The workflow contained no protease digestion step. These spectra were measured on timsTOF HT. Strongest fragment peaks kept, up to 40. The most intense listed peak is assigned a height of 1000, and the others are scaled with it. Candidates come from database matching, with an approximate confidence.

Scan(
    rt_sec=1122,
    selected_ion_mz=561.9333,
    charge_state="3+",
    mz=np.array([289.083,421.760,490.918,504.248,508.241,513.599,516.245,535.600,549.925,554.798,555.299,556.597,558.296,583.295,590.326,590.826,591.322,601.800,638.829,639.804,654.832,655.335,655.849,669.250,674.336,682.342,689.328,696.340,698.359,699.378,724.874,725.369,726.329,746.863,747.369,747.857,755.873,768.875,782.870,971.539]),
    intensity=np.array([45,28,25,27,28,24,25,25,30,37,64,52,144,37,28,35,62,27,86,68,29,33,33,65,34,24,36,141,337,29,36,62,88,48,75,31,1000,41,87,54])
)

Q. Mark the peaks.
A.
* 289.083 = b2
* 504.248 = y13+++
* 554.798 = y9++
* 558.296 = y5
* 590.326 = y10++
* 590.826 = y10++ 13C
* 654.832 = y11++
* 655.335 = y11++ 13C
* 698.359 = y12++
* 726.329 = b12++
* 746.863 = y13-H2O++
* 747.369 = y13-NH3++
* 755.873 = y13++
* 782.870 = b13++
* 971.539 = y8

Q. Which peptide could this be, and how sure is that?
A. (+42.01)-MDSEAHEKRPPMLT
Confidence: 0.99